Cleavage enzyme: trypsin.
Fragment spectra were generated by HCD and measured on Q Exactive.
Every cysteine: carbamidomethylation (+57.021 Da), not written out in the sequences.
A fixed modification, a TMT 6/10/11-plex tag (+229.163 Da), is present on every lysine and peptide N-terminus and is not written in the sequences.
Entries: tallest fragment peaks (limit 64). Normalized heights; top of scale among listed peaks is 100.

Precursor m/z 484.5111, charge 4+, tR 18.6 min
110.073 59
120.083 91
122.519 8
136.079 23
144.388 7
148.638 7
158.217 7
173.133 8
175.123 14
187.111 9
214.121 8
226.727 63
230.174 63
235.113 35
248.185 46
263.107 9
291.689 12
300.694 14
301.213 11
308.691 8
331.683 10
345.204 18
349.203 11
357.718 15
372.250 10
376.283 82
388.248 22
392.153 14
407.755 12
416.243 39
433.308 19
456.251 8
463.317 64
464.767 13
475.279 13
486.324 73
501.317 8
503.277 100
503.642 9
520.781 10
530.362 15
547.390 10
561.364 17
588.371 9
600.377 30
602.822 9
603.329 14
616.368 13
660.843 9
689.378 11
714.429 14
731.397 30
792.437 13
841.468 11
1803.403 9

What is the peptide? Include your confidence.
DASIDFEDVNHSK, 99%

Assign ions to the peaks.
m/z 376.283: y1
m/z 463.317: y2
m/z 600.377: y3
m/z 300.694: y3 2+
m/z 714.429: y4
m/z 357.718: y4 2+
m/z 464.767: y6 2+
m/z 602.822: y8 2+
m/z 345.204: b1
m/z 416.243: b2
m/z 503.277: b3
m/z 616.368: b4
m/z 731.397: b5
m/z 291.689: y3-H2O 2+
m/z 349.203: y4-NH3 2+
m/z 456.251: y6-NH3 2+
m/z 520.781: y7-NH3 2+
m/z 388.248: a2
m/z 475.279: a3
m/z 588.371: a4
m/z 214.121: int VN
m/z 235.113: int DF-CO
m/z 263.107: int DF
m/z 392.153: int DFE
m/z 110.073: immonium H
m/z 120.083: immonium F
m/z 230.174: whole tag

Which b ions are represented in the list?
b1, b2, b3, b4 and b5.

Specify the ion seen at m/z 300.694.
m/z 300.694 = y3 2+; the last 3 residues (HSK), charge 2+.

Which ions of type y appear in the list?
y1, y2, y3, y4, y6 and y8.